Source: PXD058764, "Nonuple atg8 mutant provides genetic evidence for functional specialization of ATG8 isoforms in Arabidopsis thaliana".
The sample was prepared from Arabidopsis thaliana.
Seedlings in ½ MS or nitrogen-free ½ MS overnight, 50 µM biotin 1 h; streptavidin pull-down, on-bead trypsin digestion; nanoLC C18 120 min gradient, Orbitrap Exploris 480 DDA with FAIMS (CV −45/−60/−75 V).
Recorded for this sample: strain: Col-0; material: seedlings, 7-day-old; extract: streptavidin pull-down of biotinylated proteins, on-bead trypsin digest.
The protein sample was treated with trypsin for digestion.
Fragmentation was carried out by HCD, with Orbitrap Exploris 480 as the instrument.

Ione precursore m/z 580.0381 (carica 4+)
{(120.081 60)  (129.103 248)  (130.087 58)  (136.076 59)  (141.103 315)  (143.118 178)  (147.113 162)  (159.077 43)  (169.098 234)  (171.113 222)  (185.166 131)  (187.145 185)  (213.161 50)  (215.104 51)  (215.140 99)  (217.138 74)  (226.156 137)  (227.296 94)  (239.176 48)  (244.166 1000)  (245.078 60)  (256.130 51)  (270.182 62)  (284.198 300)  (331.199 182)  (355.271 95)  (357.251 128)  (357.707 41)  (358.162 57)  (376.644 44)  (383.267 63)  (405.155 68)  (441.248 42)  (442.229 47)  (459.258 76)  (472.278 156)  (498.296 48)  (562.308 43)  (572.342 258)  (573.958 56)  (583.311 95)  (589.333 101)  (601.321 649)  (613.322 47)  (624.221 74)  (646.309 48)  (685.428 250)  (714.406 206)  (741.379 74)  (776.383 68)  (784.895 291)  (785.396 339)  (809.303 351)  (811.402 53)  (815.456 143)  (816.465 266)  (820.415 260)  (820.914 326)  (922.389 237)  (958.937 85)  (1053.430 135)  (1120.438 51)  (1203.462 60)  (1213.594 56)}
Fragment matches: 147.113: y1, 244.166: y2, 357.251: y3, 472.278: y4, 601.321: y5, 714.406: y6, 357.707: y6^2, 815.456: y7, 171.113: b2, 284.198: b3, 383.267: b4, 498.296: b5, 613.322: b6, 129.103: y1-H2O, 130.087: y1-NH3, 226.156: y2-H2O, 583.311: y5-H2O, 1213.594: y11-H2O, 958.937: y17-H2O^2, 143.118: a2, 355.271: a4, 270.182: int. GLV, 331.199: int. TKT, 358.162: int. IED
Best match: LGLVDDEDTKTEGETIEDLPK (99%)
Molecular formula: C98H161N23O41
Theoretical neutral mass: 2316.1220 Da
Mass error: +0.5 ppm
Explained intensity: 46%
Order not fixed by the main ion series: L1-G2, E7-E14